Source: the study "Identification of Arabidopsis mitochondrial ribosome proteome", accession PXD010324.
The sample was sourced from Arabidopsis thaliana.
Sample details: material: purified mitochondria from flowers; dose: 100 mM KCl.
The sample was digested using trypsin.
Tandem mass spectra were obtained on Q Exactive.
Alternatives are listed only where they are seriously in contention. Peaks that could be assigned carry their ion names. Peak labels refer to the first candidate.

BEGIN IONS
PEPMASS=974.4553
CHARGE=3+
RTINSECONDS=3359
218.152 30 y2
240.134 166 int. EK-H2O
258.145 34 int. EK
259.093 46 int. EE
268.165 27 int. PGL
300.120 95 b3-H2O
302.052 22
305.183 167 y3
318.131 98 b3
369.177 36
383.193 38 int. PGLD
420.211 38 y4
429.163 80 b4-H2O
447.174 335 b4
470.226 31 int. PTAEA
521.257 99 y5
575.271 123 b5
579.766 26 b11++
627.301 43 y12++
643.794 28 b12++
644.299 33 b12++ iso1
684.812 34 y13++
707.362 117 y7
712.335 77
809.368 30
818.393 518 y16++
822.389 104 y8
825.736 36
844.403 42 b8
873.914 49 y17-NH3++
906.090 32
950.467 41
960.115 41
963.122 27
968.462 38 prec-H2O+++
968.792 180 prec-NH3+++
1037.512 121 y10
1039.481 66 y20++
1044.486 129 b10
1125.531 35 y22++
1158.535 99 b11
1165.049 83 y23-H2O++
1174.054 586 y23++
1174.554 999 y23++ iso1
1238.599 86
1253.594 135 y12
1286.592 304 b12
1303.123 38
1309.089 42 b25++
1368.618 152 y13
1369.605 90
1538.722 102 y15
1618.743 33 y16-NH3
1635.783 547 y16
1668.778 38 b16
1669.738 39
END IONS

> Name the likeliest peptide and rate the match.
{"TSEEKPTAEANQPGLDSESKDSVTDSAK": 0.99}

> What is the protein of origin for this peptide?
GrpE protein homolog 2, mitochondrial (Mge2, Q8LB47), residues 87 to 114 (shared; other genes: 2).

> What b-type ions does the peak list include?
b3, b4, b5, b8, b10, b11, b12, b16 and b25.